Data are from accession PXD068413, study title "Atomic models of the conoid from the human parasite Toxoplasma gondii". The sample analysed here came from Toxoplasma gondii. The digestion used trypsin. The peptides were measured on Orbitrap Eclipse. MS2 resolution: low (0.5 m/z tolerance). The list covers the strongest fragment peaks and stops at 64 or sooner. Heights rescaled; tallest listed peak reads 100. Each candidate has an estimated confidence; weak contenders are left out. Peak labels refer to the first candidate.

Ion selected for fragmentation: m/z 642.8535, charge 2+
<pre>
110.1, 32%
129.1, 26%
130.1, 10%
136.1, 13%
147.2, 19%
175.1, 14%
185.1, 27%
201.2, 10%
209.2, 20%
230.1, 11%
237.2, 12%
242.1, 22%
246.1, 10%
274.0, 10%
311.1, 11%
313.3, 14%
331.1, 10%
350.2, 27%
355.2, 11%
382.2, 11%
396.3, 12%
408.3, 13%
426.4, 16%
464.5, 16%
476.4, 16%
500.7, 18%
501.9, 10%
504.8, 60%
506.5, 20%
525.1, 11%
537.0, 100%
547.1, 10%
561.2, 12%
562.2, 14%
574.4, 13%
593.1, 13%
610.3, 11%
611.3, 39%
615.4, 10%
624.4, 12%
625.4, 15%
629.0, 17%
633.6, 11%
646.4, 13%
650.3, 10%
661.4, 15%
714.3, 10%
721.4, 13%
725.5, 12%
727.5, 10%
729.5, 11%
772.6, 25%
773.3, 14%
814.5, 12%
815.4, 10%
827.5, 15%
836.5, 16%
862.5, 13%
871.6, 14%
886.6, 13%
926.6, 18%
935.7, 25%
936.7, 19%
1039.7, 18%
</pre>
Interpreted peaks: 147.2 -> y1, 246.1 -> y2, 574.4 -> y5, 836.5 -> y7, 935.7 -> y8, 537.0 -> y9++, 350.2 -> b3, 926.6 -> b8, 1039.7 -> b9, 185.1 -> a2, 110.1 -> imm(H)
First choice: VLHVM[+15.9949]DSQLVK
Reliability: very strong
Not ruled out: n/a
Mass error: +1.3 ppm | Share of listed intensity explained: 28% | Source protein: Uncharacterized protein (TGME49_221510, A0A125YPT9) | Residues: 87-97 | Species: Toxoplasma gondii | Precursor neutral mass: 1283.692 Da